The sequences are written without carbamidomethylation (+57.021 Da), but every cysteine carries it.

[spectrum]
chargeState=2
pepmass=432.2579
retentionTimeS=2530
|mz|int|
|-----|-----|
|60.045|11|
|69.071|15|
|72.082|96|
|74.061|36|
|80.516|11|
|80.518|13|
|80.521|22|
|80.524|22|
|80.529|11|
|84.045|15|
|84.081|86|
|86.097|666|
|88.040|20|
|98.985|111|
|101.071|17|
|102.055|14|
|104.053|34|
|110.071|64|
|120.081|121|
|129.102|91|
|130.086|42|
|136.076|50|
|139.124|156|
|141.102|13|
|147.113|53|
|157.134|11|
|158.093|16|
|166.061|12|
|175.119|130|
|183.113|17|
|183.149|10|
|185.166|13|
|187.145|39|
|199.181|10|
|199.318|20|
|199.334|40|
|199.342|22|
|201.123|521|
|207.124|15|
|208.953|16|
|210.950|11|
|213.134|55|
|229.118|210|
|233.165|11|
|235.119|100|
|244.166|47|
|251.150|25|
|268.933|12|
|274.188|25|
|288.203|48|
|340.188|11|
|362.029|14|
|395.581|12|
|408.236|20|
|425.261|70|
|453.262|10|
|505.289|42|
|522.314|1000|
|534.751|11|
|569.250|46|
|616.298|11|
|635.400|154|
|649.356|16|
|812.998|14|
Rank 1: DILPHLR
Probability: 99%
Modified residues: none
Elemental formula: C39H66N12O10
Calculated monoisotopic mass: 862.5025 Da
Precursor error: -1.4 ppm
Bond coverage: 5 of 6
Observed mass: 862.501 Da
Order not shown by the fragments: D1-I2
Fragment annotation: 522.314: y4 | 86.097: immonium L/I | 201.123: a2 | 229.118: b2 | 635.400: y5 | 175.119: y1 | 235.119: internal PH | 425.261: y3 | 110.071: immonium H | 288.203: y2 | 505.289: y4-NH3 | 251.150: internal HL | 408.236: y3-NH3 | 88.040: a1 | 158.093: y1-NH3 | 207.124: internal PH-CO

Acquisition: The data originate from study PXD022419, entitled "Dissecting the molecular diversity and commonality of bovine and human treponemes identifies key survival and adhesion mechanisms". The proteins were cleaved with trypsin. The mass spectrometer was Q Exactive.